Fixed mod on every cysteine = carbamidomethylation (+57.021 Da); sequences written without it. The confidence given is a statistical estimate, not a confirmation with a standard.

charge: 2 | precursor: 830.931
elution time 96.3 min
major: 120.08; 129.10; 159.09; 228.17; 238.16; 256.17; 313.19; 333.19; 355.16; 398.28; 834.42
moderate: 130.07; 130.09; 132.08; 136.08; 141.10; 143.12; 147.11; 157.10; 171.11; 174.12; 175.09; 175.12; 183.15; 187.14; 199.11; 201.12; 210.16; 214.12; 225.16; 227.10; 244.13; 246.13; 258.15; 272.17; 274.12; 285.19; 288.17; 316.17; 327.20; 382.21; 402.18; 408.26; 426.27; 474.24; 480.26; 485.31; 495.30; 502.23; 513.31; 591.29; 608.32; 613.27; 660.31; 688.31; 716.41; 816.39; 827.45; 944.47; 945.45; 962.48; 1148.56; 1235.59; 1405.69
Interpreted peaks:
- 147.11: y1
- 333.19: y2
- 480.26: y3
- 608.32: y4
- 834.42: y6
- 962.48: y7
- 1148.56: y8
- 1235.59: y9
- 1405.69: y11
- 157.10: b1
- 256.17: b2
- 313.19: b3
- 426.27: b4
- 513.31: b5
- 827.45: b7
- 130.09: y1-NH3
- 316.17: y2-NH3
- 944.47: y7-H2O
- 945.45: y7-NH3
- 238.16: b2-H2O
- 408.26: b4-H2O
- 495.30: b5-H2O
- 129.10: a1
- 228.17: a2
- 285.19: a3
- 398.28: a4
- 485.31: a5
- 143.12: internal-GI-CO
- 171.11: internal-GI
- 199.11: internal-PE-CO
- 201.12: internal-IS
- 227.10: internal-PE
- 246.13: internal-SW-CO
- 258.15: internal-GIS
- 274.12: internal-SW
- 355.16: internal-QPE
- 402.18: internal-SWQ
- 502.23: internal-PEQF
- 688.31: internal-PEQFW
- 120.08: imm(F)
- 159.09: imm(W)
Candidates: {"(fo)-KVGISWQPEQFWK": 0.50, "K(fo)VGISWQPEQFWK": 0.35}

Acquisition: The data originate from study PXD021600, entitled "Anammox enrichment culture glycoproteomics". Species listed for the study: Candidatus Kuenenia stuttgartensis and Candidatus Brocadia sapporoensis. Sample details: material: enrichment culture biomass. The digesting enzyme was trypsin. Recorded with HCD fragmentation (instrument: Q Exactive).